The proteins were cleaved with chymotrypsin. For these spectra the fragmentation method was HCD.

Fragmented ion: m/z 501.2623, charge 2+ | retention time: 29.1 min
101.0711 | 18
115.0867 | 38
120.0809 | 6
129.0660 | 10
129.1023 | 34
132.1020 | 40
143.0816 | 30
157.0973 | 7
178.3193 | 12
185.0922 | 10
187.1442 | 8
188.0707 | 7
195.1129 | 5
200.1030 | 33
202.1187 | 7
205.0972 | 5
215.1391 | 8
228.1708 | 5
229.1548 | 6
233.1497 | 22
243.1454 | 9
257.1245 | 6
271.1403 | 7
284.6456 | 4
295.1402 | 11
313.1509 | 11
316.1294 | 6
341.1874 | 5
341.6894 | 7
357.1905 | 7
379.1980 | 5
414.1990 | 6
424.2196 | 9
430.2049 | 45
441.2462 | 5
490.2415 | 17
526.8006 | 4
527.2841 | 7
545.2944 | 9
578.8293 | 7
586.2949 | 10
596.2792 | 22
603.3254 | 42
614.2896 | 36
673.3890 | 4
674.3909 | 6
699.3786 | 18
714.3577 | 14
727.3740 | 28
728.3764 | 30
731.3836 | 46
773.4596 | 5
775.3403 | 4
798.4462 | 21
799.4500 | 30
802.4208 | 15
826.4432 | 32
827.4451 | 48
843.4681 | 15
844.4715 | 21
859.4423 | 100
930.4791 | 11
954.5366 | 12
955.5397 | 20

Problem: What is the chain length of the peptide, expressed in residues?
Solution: Residues: 9.

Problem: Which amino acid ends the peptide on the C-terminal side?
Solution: Tryptophan (W)

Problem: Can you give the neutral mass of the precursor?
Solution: 1000.510 Da, where the mass equals 2 times (m/z − 1.00728).

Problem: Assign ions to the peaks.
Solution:
205.0972  y1 +W
490.2415  y3 +RE
603.3254  y4 +L
731.3836  y5 +Q
802.4208  y6 +A
859.4423  y7 +G
930.4791  y8 +A
143.0816  b2 +AA
200.1030  b3 +G
271.1403  b4 +A
316.1294  y2-18
586.2949  y4-17
714.3577  y5-17
357.1905  y5-18^2+
115.0867  a2
243.1454  a4
257.1245  int(GAQ)
101.0711  Imm-Q

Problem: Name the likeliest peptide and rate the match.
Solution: AAGAQLREW (very strong, 99%)

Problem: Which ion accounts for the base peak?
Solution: mz=859.4423; ion=y7; description=the last 7 residues (GAQLREW), charge 1+

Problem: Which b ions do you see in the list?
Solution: b2, b3 and b4.